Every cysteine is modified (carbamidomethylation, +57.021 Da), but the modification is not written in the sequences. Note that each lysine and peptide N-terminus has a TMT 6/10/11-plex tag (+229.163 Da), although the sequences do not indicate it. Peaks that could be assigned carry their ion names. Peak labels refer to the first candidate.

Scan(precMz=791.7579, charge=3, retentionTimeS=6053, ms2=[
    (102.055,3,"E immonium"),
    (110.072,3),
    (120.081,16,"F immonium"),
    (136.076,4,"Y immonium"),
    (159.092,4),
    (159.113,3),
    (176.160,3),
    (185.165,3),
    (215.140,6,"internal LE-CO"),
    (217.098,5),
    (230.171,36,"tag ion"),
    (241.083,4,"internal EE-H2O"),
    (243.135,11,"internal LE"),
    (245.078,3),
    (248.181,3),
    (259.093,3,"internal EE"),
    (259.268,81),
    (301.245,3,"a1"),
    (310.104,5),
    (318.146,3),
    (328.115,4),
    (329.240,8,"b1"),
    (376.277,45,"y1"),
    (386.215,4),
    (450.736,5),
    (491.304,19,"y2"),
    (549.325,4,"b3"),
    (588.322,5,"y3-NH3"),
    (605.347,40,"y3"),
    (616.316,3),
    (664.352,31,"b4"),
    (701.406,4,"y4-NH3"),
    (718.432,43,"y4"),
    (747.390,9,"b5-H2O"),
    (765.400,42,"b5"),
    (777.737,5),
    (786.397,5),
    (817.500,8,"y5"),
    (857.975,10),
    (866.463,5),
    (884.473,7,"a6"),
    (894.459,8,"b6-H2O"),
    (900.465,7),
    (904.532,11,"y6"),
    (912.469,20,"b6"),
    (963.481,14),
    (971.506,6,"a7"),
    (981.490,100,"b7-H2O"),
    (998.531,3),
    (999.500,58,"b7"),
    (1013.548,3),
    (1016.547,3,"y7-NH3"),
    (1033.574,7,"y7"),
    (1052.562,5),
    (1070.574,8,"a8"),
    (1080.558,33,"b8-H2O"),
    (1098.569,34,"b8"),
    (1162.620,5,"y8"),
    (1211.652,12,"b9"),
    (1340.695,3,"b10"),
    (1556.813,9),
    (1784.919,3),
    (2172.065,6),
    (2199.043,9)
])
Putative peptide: VYGDTFSVLEESVLNDK (prob. 99%)
Modifications: only the fixed ones
Chemical formula: C101[13C]8H171N21[15N]2O35
Monoisotopic mass: 2372.2517 Da
Precursor mass error: +0.1 ppm
Explained intensity: 75%
Backbone bonds with an ion: 15 of 16
Source protein: Uncharacterized HTH-type transcriptional regulator YtcD (ytcD, O34533)
Neutral mass: 2372.252 Da

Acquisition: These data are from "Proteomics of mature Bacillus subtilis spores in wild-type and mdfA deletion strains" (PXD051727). The specimen is from Bacillus subtilis PY79. Digestion of the proteins employed trypsin. Measured on Orbitrap Fusion.